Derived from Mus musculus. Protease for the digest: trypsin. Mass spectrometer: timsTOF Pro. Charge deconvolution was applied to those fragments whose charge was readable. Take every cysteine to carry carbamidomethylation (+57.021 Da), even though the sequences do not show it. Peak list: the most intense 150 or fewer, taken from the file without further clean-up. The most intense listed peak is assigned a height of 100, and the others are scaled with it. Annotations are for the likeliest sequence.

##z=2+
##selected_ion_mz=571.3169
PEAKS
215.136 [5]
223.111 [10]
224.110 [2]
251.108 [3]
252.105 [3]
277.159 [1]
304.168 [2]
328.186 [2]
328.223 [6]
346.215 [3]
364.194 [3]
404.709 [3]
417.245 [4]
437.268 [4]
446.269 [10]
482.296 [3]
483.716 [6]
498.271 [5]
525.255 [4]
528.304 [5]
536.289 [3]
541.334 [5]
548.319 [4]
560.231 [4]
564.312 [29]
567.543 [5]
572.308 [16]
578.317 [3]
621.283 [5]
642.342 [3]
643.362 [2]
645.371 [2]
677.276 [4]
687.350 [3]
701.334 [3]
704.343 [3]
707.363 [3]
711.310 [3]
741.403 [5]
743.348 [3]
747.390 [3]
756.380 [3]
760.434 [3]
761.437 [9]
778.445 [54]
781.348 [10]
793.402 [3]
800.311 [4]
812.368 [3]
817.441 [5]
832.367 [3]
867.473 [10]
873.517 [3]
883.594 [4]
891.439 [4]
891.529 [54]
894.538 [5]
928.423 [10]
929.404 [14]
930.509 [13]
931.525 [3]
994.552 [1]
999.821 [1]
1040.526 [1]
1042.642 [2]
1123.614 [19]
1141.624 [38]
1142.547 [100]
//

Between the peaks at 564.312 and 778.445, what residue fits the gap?
Gap of 214.133 observed, consistent with residue mass 214.132 for lysine (K) with hydroxyisobutyrylation.

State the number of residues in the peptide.
Peptide length = 8 residues.

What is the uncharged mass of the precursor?
1140.619 Da = 2 × (m/z − 1.00728).

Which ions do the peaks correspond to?
y5 = 778.445 | y6 = 891.529 | p = 1141.624 | y4 = 564.312 | a2 = 223.111 | y6^2 = 446.269 | y3 = 417.245 | y6-H2O^2 = 437.268 | y6-H2O = 873.517 | b4 = 578.317 | y5-H2O = 760.434

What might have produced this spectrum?
#1 SYIK[hydroxyisobutyryl]FLER, 90%

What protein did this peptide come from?
Translation initiation factor IF-2, mitochondrial (Mtif2, Q91YJ5), residues 490 to 497.

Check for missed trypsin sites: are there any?
Count: 0.

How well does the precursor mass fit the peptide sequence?
Expected m/z 571.3162; deviation +1.2 ppm.

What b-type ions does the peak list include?
b4.